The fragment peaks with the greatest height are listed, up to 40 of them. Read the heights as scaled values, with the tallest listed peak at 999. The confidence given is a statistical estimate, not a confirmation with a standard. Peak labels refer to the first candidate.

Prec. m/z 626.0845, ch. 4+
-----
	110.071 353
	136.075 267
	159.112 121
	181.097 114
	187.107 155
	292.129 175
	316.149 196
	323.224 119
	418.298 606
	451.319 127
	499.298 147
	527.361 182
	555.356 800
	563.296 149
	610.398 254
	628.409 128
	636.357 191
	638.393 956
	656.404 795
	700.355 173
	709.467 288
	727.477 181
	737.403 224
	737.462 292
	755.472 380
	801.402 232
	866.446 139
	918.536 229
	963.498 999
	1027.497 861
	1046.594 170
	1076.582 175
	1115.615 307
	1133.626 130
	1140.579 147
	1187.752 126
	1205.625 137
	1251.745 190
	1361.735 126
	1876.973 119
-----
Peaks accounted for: 563.296 -> y4 | 700.355 -> y5 | 801.402 -> y6 | 1027.497 -> y8 | 1140.579 -> y9 | 418.298 -> b1 | 555.356 -> b2 | 656.404 -> b3 | 755.472 -> b4 | 918.536 -> b5 | 1046.594 -> b6 | 1133.626 -> b7 | 1361.735 -> b9 | 499.298 -> y4-CH4SO | 636.357 -> y5-CH4SO | 737.403 -> y6-CH4SO | 866.446 -> y7-CH4SO | 963.498 -> y8-CH4SO | 1076.582 -> y9-CH4SO | 1205.625 -> y10-CH4SO | 638.393 -> b3-H2O | 737.462 -> b4-H2O | 1115.615 -> b7-H2O | 527.361 -> a2 | 628.409 -> a3 | 727.477 -> a4 | 159.112 -> int. SV-CO | 187.107 -> int. SV | 292.129 -> int. YQ | 316.149 -> int. SVE | 110.071 -> imm(H) | 136.075 -> imm(Y)
First choice: (+304.21)-LHTVYQSVELPETHQM(+15.99)LR 99%
Elemental formula: C104[13C]7H178N28[15N]2O33S | Calculated mass: 2500.3069 Da | Cleavages seen: 12 of 17 | From protein: Short-chain specific acyl-CoA dehydrogenase, mitochondrial (Acads, Q07417) | Precursor neutral mass: 2500.309 Da

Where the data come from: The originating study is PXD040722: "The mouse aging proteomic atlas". Sample source (organism): Mus musculus. Conditions of this sample: strain: C57BL/6J; genotype: wild type; mixed in run: ages 6, 15, 24 and 30 months. The proteins were cleaved with trypsin. Acquisition was done on Orbitrap Fusion Lumos.